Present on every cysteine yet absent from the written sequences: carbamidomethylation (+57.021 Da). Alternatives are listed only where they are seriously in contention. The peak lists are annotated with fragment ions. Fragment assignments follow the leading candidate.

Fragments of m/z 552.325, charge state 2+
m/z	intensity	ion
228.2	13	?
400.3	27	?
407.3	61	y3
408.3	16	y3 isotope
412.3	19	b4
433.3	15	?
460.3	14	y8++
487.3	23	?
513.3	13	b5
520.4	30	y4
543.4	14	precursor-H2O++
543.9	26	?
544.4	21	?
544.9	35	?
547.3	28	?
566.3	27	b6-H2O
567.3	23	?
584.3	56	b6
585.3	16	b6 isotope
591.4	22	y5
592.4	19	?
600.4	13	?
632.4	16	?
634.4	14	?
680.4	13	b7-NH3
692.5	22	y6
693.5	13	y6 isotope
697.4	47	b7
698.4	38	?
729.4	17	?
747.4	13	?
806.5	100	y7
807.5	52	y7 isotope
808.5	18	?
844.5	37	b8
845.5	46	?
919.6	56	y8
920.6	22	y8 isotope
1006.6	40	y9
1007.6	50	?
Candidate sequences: {"PSLNTAIFIK": "99%"}
Modifications: none
Calculated monoisotopic mass: 1102.6386 Da
Explained intensity: 60%
Protein: Protein BZZ1 (BZZ1, P38822)
Position in protein: 268-277
Protein's organism: Saccharomyces cerevisiae

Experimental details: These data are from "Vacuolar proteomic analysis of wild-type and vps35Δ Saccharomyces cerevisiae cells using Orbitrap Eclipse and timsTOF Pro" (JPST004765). The material is from Saccharomyces cerevisiae. enzyme=trypsin. Fragments were measured at unit resolution, so match them within 0.5 m/z.